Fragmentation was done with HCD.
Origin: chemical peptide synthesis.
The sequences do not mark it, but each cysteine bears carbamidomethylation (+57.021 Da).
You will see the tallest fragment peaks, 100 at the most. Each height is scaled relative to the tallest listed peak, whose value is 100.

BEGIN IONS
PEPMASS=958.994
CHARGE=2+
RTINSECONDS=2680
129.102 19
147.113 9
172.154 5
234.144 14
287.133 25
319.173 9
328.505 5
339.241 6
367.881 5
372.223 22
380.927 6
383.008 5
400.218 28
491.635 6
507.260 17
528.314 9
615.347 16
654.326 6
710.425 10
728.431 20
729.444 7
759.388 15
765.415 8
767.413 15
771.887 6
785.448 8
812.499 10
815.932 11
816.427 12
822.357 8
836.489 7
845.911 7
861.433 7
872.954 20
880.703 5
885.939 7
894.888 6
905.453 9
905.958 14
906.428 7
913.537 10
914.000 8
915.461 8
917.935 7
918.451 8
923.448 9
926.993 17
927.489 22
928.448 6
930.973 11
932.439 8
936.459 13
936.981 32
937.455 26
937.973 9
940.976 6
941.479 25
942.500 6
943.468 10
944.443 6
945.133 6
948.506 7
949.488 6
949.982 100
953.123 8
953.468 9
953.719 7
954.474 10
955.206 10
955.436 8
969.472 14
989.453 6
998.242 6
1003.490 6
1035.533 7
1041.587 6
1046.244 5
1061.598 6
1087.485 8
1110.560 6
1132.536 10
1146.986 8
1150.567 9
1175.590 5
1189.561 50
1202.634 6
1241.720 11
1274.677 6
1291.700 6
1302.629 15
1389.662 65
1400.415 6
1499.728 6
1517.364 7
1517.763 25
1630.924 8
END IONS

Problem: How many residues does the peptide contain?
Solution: The peptide is 17 residues long.

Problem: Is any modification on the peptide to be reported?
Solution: No, there is none to report.

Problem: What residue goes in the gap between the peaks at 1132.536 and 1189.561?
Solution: The two peaks differ by 57.025; this matches glycine (G), residue mass 57.021.

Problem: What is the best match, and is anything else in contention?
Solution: TANIKSLGYSDLFCLSK
Match probability: 0.99

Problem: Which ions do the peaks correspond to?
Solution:
949.982  p-H2O++
1389.662  y12+
1189.561  y10+
400.218  b4+
1517.763  y13+
287.133  b3+
372.223  a4+
872.954  y15++
728.431  b7+
129.102  y1-H2O+
507.260  y4+
615.347  b6+
767.413  y6+
1302.629  y11+
759.388  y13++
969.472  y8+
234.144  y2+
816.427  y14++ isotope
815.932  y14++
1132.536  y9+
710.425  b7-H2O+
1150.567  b11+
528.314  b5+
147.113  y1+
785.448  b8+
948.506  b9+
885.939  b16++
1035.533  b10+
654.326  y5+

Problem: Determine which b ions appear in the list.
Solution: b3, b4, b5, b6, b7, b8, b9, b10, b11 and b16.

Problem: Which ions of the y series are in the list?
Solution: y1, y2, y4, y5, y6, y8, y9, y10, y11, y12, y13, y14 and y15.

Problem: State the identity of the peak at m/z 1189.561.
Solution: m/z 1189.561 is assigned as y10+, that is, the last 10 residues (GYSDLFCLSK), charge 1+.